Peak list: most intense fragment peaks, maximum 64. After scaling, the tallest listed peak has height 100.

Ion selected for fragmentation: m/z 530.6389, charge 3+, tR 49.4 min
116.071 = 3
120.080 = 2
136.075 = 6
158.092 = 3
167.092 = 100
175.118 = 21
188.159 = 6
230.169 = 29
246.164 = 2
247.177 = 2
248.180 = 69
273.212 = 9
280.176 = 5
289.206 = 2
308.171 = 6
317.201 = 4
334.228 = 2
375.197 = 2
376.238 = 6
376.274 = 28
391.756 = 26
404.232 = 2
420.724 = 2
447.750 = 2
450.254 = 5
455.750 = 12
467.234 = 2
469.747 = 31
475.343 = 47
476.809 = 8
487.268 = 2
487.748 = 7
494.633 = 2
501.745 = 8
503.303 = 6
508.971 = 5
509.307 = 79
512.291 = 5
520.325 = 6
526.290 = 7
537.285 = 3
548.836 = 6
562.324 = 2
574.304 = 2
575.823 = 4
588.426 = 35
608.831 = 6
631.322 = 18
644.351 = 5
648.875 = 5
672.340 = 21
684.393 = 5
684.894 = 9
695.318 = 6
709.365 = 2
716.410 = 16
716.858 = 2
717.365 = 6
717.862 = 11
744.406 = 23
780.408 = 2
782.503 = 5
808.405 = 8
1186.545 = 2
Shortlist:
- [+229.1629]-SSM[+15.9949]SGLH[+57.0215]LVK[+229.1629] 90%
PTMs: a TMT 6/10/11-plex tag on the N-terminus, oxidation on M3, carbamidomethylation on H7 and a TMT 6/10/11-plex tag on K10
Error: -4.0 ppm
Matched intensity: 45%
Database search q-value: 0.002
From protein: Acetyl-CoA carboxylase 1 (Acaca, Q5SWU9)
Position in protein: 76-85
Neutral mass: 1588.895 Da
Stretches of unproven order: none
Explained peaks: y1 = 376.274, y2 = 475.343, y3 = 588.426, y4 = 782.503, y4 2+ = 391.756, y6 2+ = 476.809, y7 2+ = 520.325, b1 = 317.201, b2 = 404.232, b5 = 695.318, b6 = 808.405, b7 2+ = 501.745, b3-CH4SO = 487.268, b4-CH4SO = 574.304, b5-CH4SO = 631.322, b6-CH4SO = 744.406, a1 = 289.206, a2 = 376.238, a6 = 780.408, precursor-CH4SO 3+ = 509.307, whole tag = 230.169

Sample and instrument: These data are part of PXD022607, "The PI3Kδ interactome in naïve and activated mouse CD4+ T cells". The sample was prepared from Mus musculus. The sample: material: CD4+ T cell blasts; extract: streptavidin affinity purification; mixed: p110δ-AviTag vs control pull-down, unstimulated vs TCR-stimulated. Digestion was done with trypsin. Measured on Q Exactive Plus (HCD).